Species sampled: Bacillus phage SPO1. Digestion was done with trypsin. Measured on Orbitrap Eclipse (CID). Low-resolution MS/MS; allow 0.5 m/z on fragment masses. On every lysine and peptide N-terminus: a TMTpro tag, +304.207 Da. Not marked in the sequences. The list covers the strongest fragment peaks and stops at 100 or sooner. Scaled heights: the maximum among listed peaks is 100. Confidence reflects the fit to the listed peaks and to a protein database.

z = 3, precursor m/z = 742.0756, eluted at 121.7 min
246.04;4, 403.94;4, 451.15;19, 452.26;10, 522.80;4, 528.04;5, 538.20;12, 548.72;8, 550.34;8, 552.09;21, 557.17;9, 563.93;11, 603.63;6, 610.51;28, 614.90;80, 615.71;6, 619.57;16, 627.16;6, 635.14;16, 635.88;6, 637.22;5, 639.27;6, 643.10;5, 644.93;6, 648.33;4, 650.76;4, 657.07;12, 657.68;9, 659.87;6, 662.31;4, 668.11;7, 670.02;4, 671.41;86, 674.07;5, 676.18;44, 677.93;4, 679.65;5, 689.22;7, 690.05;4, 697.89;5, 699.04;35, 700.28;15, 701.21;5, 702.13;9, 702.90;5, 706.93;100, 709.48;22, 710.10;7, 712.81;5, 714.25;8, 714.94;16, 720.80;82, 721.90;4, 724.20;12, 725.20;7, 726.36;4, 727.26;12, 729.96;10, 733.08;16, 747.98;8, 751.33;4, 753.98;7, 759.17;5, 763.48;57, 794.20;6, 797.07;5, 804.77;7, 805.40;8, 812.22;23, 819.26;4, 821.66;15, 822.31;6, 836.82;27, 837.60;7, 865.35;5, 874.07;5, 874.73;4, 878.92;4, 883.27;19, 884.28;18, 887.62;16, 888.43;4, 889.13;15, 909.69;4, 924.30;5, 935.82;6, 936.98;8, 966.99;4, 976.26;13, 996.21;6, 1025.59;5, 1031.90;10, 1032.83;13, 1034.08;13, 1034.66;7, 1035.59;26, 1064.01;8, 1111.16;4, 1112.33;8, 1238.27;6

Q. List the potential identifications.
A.
1. VENELSHDIAIM(ox)TK	0.99

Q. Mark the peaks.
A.
ion	m/z
b10(2+)	706.93
b9(2+)	671.41
b8(2+)	614.90
b11(2+)	763.48
y3	699.04
b12(2+)	836.82
y4	812.22
y2	552.09
y1	451.15
y5	883.27
b13(2+)	887.62
b5	889.13
b6	976.26
b7(2+)	557.17
y9(2+)	668.11
y4-18	794.20
b4-17	759.17

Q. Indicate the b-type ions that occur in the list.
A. b5, b6, b7, b8, b9, b10, b11, b12 and b13.

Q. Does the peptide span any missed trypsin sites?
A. There are none.

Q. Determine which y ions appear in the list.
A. y1, y2, y3, y4, y5 and y9.

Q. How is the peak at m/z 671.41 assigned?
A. m/z 671.41 corresponds to b9(2+), i.e. the first 9 residues (VENELSHDI), charge 2+.